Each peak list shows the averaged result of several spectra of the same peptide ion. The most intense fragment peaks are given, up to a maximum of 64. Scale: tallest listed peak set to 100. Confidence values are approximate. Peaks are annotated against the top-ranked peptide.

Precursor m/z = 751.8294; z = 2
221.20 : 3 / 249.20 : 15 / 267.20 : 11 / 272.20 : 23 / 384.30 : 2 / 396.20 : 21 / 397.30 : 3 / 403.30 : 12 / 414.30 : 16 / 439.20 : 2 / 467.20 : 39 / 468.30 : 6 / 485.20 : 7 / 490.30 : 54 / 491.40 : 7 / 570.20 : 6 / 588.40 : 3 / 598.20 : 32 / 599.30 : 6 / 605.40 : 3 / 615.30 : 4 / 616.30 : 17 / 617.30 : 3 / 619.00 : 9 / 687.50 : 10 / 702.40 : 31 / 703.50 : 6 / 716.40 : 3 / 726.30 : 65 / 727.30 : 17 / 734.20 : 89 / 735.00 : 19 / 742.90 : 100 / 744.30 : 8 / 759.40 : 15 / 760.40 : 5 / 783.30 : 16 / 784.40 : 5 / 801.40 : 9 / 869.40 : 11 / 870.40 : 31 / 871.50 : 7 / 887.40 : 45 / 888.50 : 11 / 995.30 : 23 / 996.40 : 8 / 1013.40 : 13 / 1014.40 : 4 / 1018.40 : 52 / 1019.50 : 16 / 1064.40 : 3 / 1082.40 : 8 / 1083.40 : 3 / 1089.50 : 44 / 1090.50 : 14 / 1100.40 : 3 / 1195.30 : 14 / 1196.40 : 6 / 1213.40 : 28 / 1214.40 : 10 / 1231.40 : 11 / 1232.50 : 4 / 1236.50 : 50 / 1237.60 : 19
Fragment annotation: b2-H2O at 249.20, b2 at 267.20, y2 at 272.20, b3-H2O at 396.20, b3-H2O isotope at 397.30, y3 at 403.30, b3 at 414.30, b4-H2O at 467.20, b4-H2O isotope at 468.30, b4 at 485.20, y4 at 490.30, y4 isotope at 491.40, b5-H2O at 598.20, y5 at 605.40, b5 at 616.30, b5 isotope at 617.30, y11^2+ at 619.00, y12^2+ at 687.50, y6 at 702.40, y6 isotope at 703.50, a6 at 716.40, b6-H2O at 726.30, precursor-H2O^2+ at 742.90, b6 at 744.30, y7 at 759.40, y7 isotope at 760.40, b7-H2O at 783.30, b7 at 801.40, y8-H2O at 869.40, y8-NH3 or a8 at 870.40, y8 at 887.40, y8 isotope at 888.50, b9 at 1013.40, b9 isotope at 1014.40, y9 at 1018.40, y9 isotope at 1019.50, b10-H2O at 1082.40, y10 at 1089.50, y10 isotope at 1090.50, b10 at 1100.40, b11 at 1231.40, b11 isotope at 1232.50, y11 at 1236.50, y11 isotope at 1237.60
Suggested sequence: EHFAMQGPDSMPR
Conf.: near certain, 99%
Modified residues: none | Monoisotopic mass: 1501.6442 Da | Cleavages seen: 11 of 12 | Protein: Vitellogenin-2 (VTG2, P02845) | Protein positions: 954-966 | Taxon: Gallus gallus

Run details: Sample: Gallus gallus. These are CID spectra. Fragment masses are of low resolution, good to about 0.5 m/z.